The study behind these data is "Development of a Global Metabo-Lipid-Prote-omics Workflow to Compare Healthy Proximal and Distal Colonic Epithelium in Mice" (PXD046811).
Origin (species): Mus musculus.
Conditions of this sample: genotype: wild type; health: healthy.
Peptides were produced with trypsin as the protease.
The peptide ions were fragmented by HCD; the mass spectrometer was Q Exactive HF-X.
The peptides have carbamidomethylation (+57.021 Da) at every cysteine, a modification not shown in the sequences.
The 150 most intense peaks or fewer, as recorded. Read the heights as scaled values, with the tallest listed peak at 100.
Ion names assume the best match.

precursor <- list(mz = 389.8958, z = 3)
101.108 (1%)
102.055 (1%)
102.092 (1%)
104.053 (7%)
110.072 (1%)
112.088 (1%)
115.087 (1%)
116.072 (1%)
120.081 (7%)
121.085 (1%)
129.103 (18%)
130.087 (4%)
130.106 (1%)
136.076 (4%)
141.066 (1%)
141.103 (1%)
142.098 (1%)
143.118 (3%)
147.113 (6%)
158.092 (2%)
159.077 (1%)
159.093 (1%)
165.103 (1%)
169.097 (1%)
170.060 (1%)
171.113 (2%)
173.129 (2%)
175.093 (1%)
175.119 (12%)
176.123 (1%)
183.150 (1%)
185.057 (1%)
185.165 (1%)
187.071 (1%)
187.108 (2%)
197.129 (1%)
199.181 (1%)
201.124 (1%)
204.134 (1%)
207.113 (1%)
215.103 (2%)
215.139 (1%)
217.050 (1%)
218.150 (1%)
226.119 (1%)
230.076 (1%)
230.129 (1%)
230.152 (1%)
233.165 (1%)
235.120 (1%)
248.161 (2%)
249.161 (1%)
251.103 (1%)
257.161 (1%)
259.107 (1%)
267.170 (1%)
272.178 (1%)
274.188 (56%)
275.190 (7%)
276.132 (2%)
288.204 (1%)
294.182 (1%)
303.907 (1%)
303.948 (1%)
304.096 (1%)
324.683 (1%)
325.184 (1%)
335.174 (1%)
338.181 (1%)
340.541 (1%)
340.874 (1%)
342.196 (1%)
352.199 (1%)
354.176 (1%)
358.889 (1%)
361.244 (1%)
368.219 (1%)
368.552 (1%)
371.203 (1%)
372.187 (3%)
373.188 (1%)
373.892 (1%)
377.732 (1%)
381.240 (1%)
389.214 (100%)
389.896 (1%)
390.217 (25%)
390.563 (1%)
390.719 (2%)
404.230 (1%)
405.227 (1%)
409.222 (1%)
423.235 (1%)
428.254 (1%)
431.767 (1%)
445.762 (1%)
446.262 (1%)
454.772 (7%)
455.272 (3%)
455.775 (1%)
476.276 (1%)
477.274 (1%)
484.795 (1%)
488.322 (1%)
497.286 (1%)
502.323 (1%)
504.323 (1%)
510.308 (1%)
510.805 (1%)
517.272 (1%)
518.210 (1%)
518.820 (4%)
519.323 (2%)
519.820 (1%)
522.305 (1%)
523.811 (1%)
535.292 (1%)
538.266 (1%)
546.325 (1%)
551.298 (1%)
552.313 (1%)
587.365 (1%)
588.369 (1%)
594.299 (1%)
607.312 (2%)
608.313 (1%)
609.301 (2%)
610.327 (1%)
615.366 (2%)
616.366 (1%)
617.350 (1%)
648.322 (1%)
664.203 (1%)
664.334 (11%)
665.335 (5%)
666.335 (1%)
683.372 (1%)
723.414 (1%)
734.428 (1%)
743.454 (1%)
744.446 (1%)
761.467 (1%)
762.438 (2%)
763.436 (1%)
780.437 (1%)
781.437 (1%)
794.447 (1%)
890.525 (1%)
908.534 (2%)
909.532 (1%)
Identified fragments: y1 147.113; y2 294.182; y3++ 204.134; y4 504.323; y6 761.467; y6++ 381.240; y7 908.534; y7++ 454.772; y8++ 518.820; y1-H2O 129.103; y1-NH3 130.087; y6-H2O 743.454; y6-NH3 744.446; y7-H2O 890.525; y7-H2O++ 445.762; y7-NH3++ 446.262; y8-NH3++ 510.308; parent+++ 389.896; internal FTR 405.227; imm. K 101.108; imm. M 104.053; imm. R-NH3 112.088; imm. F 120.081; imm. F isotope 121.085; y1-H2O isotope 130.106; y7++ isotope 455.272; y7++ 2nd isotope 455.775; y8-NH3++ isotope 510.805; y8++ isotope 519.323; y8++ 2nd isotope 519.820; y7 isotope 909.532
Rank 1: MKFTRPLFK (prob. 99%)
Mods: none | Chemical formula: C56H90N14O11S | Calculated mass: 1166.6634 Da | Bonds covered: 7 of 8 | Source protein: Leukotriene A-4 hydrolase (Lta4h, P24527) | Location: 565-573 | Taxon: Mus musculus | Precursor neutral mass: 1166.666 Da
Probably co-isolated: LGMDLTK (2+), giving b2 171.113; y2 248.161; y3 361.244; y4 476.276; y5 607.312; y6 664.334